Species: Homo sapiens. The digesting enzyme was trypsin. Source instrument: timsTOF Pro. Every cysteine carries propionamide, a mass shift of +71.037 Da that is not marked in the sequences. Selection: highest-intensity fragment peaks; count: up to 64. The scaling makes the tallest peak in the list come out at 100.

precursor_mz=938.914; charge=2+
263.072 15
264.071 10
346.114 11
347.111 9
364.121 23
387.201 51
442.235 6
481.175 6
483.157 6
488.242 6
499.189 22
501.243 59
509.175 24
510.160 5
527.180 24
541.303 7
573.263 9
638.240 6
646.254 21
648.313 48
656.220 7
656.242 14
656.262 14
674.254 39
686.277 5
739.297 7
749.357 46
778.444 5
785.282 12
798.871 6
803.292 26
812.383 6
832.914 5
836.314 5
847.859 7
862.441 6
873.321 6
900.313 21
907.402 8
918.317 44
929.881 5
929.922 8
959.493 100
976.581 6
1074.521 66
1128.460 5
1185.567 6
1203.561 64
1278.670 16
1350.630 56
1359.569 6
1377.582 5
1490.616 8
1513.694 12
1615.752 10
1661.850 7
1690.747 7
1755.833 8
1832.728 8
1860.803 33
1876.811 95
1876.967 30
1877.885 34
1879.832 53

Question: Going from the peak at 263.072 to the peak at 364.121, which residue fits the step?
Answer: Gap of 101.049 observed, consistent with residue mass 101.048 for threonine (T).

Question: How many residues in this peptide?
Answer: Peptide length = 15 residues.

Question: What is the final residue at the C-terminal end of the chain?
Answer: That is arginine (R).

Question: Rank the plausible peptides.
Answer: M(ox)DTYFEDPLTFNPDR - firm, 99%

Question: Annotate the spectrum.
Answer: 263.072 b2 | 364.121 b3 | 387.201 y3 | 499.189 a4 | 501.243 y4 | 509.175 b4-H2O | 527.180 b4 | 646.254 a5 | 648.313 y5 | 656.242 b5-H2O | 674.254 b5 | 739.297 b6-CH4SO | 749.357 y6 | 785.282 b6-H2O | 798.871 y13-H2O^2 | 803.292 b6 | 862.441 y7 | 900.313 b7-H2O | 918.317 b7 | 959.493 y8 | 1074.521 y9 | 1128.460 b9 | 1185.567 y10-H2O | 1203.561 y10 | 1350.630 y11 | 1490.616 b12 | 1513.694 y12 | 1876.811 prec

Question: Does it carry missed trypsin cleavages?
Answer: No missed sites.

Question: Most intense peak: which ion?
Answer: Peak at m/z 959.493, assigned y8: the last 8 residues (PLTFNPDR), charge 1+.